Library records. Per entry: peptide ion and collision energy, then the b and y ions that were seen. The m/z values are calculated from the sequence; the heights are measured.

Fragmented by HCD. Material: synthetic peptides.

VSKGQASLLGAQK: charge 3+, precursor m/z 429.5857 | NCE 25
147.113  488 y1, 187.108  349 b2
202.119  80 y4²⁺, 250.645  91 b5²⁺
258.661  1393 y5²⁺, 275.171  571 y2
286.164  359 b6²⁺, 315.203  385 b3
329.680  1194 b7²⁺, 346.208  635 y3
358.719  118 y7²⁺, 372.224  824 b4
386.222  558 b8²⁺, 403.230  10000 y4
442.764  93 b9²⁺, 471.274  35 b10²⁺
500.283  458 b5, 516.314  8096 y5
550.825  980 y11²⁺, 571.320  933 b6
594.341  7617 y12²⁺, 629.398  2866 y6
658.352  2820 b7, 716.430  1251 y7
771.436  2988 b8, 787.467  358 y8
884.520  36 b9, 915.526  75 y9
972.547  590 y10

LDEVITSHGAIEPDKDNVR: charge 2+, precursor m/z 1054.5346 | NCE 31
175.119  2456 y1, 229.118  3455 b2
358.161  7227 b3, 388.230  5337 y3
457.229  6270 b4, 503.257  1498 y4
570.313  1219 b5, 607.312  513 y11²⁺
631.352  8208 y5, 671.361  575 b6
675.842  2937 y12²⁺, 719.358  2012 y13²⁺
769.882  4644 y14²⁺, 826.424  3967 y15²⁺
843.432  9463 y7, 875.958  1787 y16²⁺
895.452  1726 b8, 940.479  2788 y17²⁺
952.473  1201 b9, 972.474  3896 y8
1023.511  2751 b10, 1085.559  3167 y9
1136.595  1450 b11, 1156.596  3025 y10
1213.617  10000 y11, 1265.637  2932 b12
1350.676  4473 y12, 1437.708  3499 y13
1477.717  1056 b14, 1538.756  4458 y14
1651.840  1377 y15

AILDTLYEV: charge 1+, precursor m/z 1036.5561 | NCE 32
185.128  4585 b2, 247.129  619 y2
298.213  3125 b3, 410.192  881 y3
413.239  2646 b4, 514.287  10000 b5
627.371  2822 b6, 790.435  817 b7

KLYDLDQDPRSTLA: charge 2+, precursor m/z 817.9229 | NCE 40
203.139  107 y2, 242.186  321 b2
405.250  407 b3, 520.277  385 b4
547.320  145 y5, 633.361  102 b5
644.373  10000 y6, 748.388  73 b6
887.458  282 y8, 991.473  132 b8
1002.485  197 y9, 1115.569  279 y10
1230.596  146 y11, 1393.659  193 y12

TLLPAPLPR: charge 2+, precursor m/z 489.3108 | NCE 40
175.119  589 y1, 215.139  5991 b2
241.658  1070 y4²⁺, 272.172  1035 y2
277.176  77 y5²⁺, 325.703  887 y6²⁺
328.223  163 b3, 385.256  210 y3
482.309  4399 y4, 553.346  1382 y5
650.398  10000 y6, 763.482  1105 y7

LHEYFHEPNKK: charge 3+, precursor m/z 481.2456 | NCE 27
147.113  3348 y1, 243.655  590 y4²⁺
251.150  9481 b2, 275.208  730 y2
308.177  201 y5²⁺, 376.706  1835 y6²⁺
380.193  1585 b3, 389.251  303 y3
414.195  6068 b6²⁺, 450.240  1013 y7²⁺
478.717  7368 b7²⁺, 486.303  9203 y4
527.243  178 b8²⁺, 531.772  1752 y8²⁺
543.256  688 b4, 584.265  679 b9²⁺
596.293  10000 y9²⁺, 615.346  1965 y5
648.312  1451 b10²⁺, 664.823  4306 y10²⁺
690.325  1716 b5, 752.405  620 y6
827.383  483 b6, 899.473  275 y7
956.426  522 b7, 1062.537  183 y8
1167.522  85 b9, 1191.579  42 y9